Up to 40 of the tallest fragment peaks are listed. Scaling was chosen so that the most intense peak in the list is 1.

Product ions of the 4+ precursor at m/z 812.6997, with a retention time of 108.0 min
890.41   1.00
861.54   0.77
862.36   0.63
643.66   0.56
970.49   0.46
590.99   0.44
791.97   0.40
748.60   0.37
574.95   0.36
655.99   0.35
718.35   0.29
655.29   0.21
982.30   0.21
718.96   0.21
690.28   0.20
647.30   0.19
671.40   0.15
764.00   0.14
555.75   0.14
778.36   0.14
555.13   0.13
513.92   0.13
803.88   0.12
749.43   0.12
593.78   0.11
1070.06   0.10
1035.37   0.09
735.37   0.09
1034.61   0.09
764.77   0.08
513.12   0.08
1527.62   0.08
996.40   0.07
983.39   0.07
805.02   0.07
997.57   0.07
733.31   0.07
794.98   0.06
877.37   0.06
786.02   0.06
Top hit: [+229.1629]-SLVAAPVEIAEC[+57.0215]GPEPIPYPDPALK[+229.1629]R
Probability: 0.90
Modified residues: a TMT 6/10/11-plex tag on the N-terminus, carbamidomethylation on C12 and a TMT 6/10/11-plex tag on K25
Formula: C142[13C]8H241N33[15N]2O42S
Error: -1.0 ppm
Share of listed intensity explained: 59%
Cleavages seen: 9 of 25
Protein match: Neurobeachin (Nbea, Q9EPN1)
Residues: 1739-1764
Taxon: Mus musculus
Neutral mass: 3246.770 Da
Stretches of unproven order: S1-A5, P6-E8, P14-E15, P16-I17, P18-R26
Fragment ions: 643.66 = y9++, 748.60 = y11++, 861.54 = y13++, 574.95 = y13+++, 890.41 = y14++, 593.78 = y14+++, 970.49 = y15++, 647.30 = y15+++, 1034.61 = y16++, 690.28 = y16+++, 1070.06 = y17++, 671.40 = b5+, 996.40 = b8+, 590.99 = b10++, 735.37 = b12++, 764.00 = b13++, 982.30 = b17++

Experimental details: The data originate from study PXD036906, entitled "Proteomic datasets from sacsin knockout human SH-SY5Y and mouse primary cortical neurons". Sample origin: Mus musculus. Digestion enzyme: trypsin. Fragmentation type: CID. MS2 resolution: low (0.5 m/z tolerance).